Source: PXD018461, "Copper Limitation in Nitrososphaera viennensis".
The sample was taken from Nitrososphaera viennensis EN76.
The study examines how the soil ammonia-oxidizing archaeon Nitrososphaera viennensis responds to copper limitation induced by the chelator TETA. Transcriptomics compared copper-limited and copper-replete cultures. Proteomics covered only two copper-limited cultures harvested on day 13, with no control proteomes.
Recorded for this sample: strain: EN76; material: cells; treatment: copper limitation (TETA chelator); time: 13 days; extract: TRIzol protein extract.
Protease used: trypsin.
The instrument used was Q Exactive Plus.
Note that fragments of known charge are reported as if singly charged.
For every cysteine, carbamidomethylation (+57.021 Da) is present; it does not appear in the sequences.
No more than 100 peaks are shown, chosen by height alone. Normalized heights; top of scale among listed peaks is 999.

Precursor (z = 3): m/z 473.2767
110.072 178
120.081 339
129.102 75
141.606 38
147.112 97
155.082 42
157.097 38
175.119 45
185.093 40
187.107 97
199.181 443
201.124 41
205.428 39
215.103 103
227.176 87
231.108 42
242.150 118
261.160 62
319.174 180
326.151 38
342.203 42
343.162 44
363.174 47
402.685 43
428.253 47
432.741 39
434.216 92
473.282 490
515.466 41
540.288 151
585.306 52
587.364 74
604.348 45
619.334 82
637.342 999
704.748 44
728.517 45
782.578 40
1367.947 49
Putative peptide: LIDVAGLVPGAHAGK
Match probability: 90%
Close rivals: none in contention
Monoisotopic mass: 1416.8089 Da | Error: -0.4 ppm | Matched intensity: 61% | Bond coverage: 5 of 14 | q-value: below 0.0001 | From protein: GTP binding protein (NVIE_013600, A0A060HG46) | Residues: 87-101 | Species: Nitrososphaera viennensis | Observed mass: 1416.808 Da | Residues the ladder does not order: V4-V8, G10-G14
Peak identities: y_1 (147.112), y_6 (540.288), y_7 (637.342), y_7^2 (319.174), b_2 (227.176), b_3 (342.203), y_1-18 (129.102), y_2-17 (187.107), a_2 (199.181), int(PG) (155.082), int(DV) (215.103), int(AGL) (242.150), int(DVAG) (343.162), int(PGAH) (363.174), int(PGAHA) (434.216), imm H (110.072)